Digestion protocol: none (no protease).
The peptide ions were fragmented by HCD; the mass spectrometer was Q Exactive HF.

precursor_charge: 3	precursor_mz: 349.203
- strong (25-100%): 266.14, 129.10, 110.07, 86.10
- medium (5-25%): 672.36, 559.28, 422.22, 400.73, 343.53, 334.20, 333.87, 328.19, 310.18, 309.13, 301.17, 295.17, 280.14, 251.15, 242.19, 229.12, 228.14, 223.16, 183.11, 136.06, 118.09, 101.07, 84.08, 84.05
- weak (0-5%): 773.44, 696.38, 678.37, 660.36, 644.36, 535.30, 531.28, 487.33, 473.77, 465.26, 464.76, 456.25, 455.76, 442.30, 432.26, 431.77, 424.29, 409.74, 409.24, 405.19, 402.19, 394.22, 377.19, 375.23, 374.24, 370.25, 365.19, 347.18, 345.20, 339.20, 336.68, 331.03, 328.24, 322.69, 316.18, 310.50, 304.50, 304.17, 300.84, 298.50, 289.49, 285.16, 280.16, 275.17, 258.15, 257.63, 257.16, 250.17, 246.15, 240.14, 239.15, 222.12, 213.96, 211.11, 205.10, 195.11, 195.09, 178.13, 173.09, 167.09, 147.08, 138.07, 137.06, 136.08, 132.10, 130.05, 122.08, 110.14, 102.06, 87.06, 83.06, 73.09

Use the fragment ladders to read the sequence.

Neutral mass 1044.587 Da (precursor m/z 349.203, 3+).

In the y series, reading runs from the C-terminus and begins at water plus a proton (19.018):
y1 118.09: +99.07 = V
y2 246.15: +128.06 = Q
y3 374.24: +128.09 = K
y4 487.33: +113.09 = L/I
Remainder from the last y ion to MH+: 558.26 = a stretch of undetermined residues

b series, N-terminal residue first, counted from a proton (1.007):
b2 251.15: +250.14 = maybe H + L/I; order not shown
b3 365.19: +114.04 = N
b4 422.22: +57.03 = G
b5 559.28: +137.06 = H
b6 672.36: +113.08 = L/I
Final b -> MH+ less water: 355.22 = a stretch of undetermined residues

Together the steps give <gap 250.14>NGHLKQV, with each open stretch written as its mass. L stands for leucine or isoleucine, which have the same mass.

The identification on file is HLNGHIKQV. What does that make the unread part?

250.14 = HL (calculated 250.143)
Calculated mass 1044.583 Da; observed 1044.587 Da.

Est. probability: 99%
Fragment assignments: 118.09 = y(1); 246.15 = y(2); 374.24 = y(3); 487.33 = y(4); 251.15 = b(2); 365.19 = b(3); 422.22 = b(4); 559.28 = b(5); 280.14 = b(5) 2+; 672.36 = b(6); 336.68 = b(6) 2+; 400.73 = b(7) 2+; 464.76 = b(8) 2+; 228.14 = y(2)-H2O; 229.12 = y(2)-NH3; 347.18 = b(3)-H2O; 405.19 = b(4)-NH3; 455.76 = b(8)-H2O 2+; 456.25 = b(8)-NH3 2+; 223.16 = a(2); 394.22 = a(4); 531.28 = a(5); 644.36 = a(6); 343.53 = parent-NH3 3+; 167.09 = internal GH-CO; 195.09 = internal GH; 242.19 = internal IK; 257.16 = internal KQ; 285.16 = internal LNG; 309.13 = internal NGH; 370.25 = internal IKQ; 84.05 = imm Q-NH3; 84.08 = imm K-NH3; 86.10 = imm L/I; 87.06 = imm N; 101.07 = imm Q; 110.07 = imm H